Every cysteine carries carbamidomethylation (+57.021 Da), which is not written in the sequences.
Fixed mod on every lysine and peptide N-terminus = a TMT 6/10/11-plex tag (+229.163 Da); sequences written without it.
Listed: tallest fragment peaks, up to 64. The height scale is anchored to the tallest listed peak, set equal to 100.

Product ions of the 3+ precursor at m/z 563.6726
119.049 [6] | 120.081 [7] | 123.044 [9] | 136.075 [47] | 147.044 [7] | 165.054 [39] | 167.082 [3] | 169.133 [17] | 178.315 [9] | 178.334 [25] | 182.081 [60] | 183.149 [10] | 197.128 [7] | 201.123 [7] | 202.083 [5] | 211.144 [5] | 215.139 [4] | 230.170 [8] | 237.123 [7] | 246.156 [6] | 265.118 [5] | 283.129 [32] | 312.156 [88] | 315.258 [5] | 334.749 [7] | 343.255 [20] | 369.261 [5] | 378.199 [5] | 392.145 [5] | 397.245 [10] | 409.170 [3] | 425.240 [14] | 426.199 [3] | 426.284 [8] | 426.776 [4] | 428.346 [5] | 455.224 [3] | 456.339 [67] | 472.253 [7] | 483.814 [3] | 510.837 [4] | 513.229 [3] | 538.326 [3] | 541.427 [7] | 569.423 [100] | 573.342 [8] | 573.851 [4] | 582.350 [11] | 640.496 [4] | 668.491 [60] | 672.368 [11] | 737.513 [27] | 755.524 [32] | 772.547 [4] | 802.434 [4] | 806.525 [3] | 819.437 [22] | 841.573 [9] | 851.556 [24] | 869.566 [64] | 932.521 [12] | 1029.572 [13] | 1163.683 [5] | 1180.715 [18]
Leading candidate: LLIVSNPVDILTY
Confidence in the match: fair, 80%
Lower-ranked matches: LIIVSNPVDILTY [speculative, 15%]
Mass alone cannot separate the I and L versions.
Neutral mass: 1687.996 Da
Matched peaks (top candidate):
119.049 [6] none | 120.081 [7] none | 123.044 [9] none | 136.075 [47] immonium Y | 147.044 [7] none | 165.054 [39] none | 167.082 [3] none | 169.133 [17] internal-PV-CO | 178.315 [9] none | 178.334 [25] none | 182.081 [60] y1+ | 183.149 [10] none | 197.128 [7] internal-PV | 201.123 [7] none | 202.083 [5] internal-SN | 211.144 [5] none | 215.139 [4] internal-LT | 230.170 [8] whole tag | 237.123 [7] none | 246.156 [6] none | 265.118 [5] y2-H2O+ | 283.129 [32] y2+ | 312.156 [88] internal-PVD | 315.258 [5] a1+ | 334.749 [7] none | 343.255 [20] b1+ | 369.261 [5] none | 378.199 [5] y3-H2O+ | 392.145 [5] none | 397.245 [10] none | 409.170 [3] none | 425.240 [14] internal-PVDI | 426.199 [3] internal-NPVD | 426.284 [8] none | 426.776 [4] none | 428.346 [5] a2+ | 455.224 [3] none | 456.339 [67] b2+ | 472.253 [7] none | 483.814 [3] none | 510.837 [4] none | 513.229 [3] none | 538.326 [3] internal-PVDIL | 541.427 [7] a3+ | 569.423 [100] b3+ | 573.342 [8] none | 573.851 [4] none | 582.350 [11] none | 640.496 [4] a4+ | 668.491 [60] b4+ | 672.368 [11] none | 737.513 [27] b5-H2O+ | 755.524 [32] b5+ | 772.547 [4] none | 802.434 [4] y7-H2O+ | 806.525 [3] none | 819.437 [22] none | 841.573 [9] a6+ | 851.556 [24] b6-H2O+ | 869.566 [64] b6+ | 932.521 [12] none | 1029.572 [13] none | 1163.683 [5] b9-NH3+ | 1180.715 [18] b9+

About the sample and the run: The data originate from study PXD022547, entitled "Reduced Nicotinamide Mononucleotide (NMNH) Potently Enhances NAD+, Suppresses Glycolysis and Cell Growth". The sample under study is from Homo sapiens. Sample details: material: cultured cells. Digestion protease: trypsin. The measurements used Orbitrap Fusion Lumos as the mass spectrometer and HCD for fragmentation.